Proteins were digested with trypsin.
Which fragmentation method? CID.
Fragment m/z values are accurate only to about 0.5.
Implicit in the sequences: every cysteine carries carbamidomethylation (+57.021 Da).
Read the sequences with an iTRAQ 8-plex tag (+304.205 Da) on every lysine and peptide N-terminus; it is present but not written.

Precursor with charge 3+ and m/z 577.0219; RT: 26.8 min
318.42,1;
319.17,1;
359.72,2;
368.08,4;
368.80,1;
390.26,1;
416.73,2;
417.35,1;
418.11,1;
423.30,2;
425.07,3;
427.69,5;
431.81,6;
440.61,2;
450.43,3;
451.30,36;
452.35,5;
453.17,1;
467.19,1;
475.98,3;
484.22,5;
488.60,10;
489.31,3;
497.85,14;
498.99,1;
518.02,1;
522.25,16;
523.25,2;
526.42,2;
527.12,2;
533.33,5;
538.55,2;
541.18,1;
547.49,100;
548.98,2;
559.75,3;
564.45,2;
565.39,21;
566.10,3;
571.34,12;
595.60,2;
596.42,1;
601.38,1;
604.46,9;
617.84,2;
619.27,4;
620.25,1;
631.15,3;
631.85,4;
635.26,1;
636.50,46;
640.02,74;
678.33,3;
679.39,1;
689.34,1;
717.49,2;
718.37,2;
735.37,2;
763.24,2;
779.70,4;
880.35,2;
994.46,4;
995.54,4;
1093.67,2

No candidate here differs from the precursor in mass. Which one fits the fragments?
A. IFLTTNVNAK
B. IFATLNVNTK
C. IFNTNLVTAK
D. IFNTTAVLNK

A, i.e. IFLTTNVNAK. In terms of matched b and y ions, the counts are 16 for A, 7 for B, 5 for C and 6 for D.

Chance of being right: 99%
Interpreted peaks: 431.81: b5-H2O^2 | 451.30: y1 | 452.35: y1+i | 475.98: y6^2 | 488.60: b6-H2O^2 | 497.85: b6^2 | 522.25: y2 | 523.25: y2+i | 547.49: b7^2 | 565.39: b2 | 571.34: prec-H2O^3 | 604.46: b8^2 | 636.50: y3 | 640.02: b9^2 | 678.33: b3 | 679.39: b3+i | 718.37: y4-NH3 | 779.70: b4 | 994.46: b6 | 1093.67: b7